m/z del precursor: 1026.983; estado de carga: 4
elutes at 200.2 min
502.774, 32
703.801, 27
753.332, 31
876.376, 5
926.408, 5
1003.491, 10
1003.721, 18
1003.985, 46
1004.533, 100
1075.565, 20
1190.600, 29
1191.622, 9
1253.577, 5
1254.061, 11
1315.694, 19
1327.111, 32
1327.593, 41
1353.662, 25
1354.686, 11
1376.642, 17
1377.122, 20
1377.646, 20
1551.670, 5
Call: AKYHGYDNEQEAVMDVVNGKADAFVYDAPYNVVAVDK, fairly high
Modifications: none; Formula: C183H270N46O60S; Monoisotopic mass: 4103.9211 Da; Bonds covered: 9 of 36; From protein: Amino acid ABC transporter, periplasmic amino acid-binding protein (PP_5024, Q88D05); Taxon: Pseudomonas putida; Residues the ladder does not order: A1-A12, M14-D15, V16-A23, P29-K37
Peak identities:
1004.533 → y9
1327.111 → b24^2
502.774 → y9^2
753.332 → b13^2
1190.600 → y11
703.801 → b12^2
1353.662 → y12
1075.565 → y10
1376.642 → b25^2
876.376 → b15^2
1253.577 → b23^2

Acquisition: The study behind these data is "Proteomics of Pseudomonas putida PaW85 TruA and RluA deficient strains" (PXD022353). Species sampled: Pseudomonas putida KT2440. Conditions of this sample: strain: PaW85 (KT2440 isogenic); material: whole cells; genotype: wild type; medium: M9 glucose + casamino acids; time: mid-log phase. The proteins were cleaved with trypsin. Mass spectrometer used: LTQ Orbitrap XL.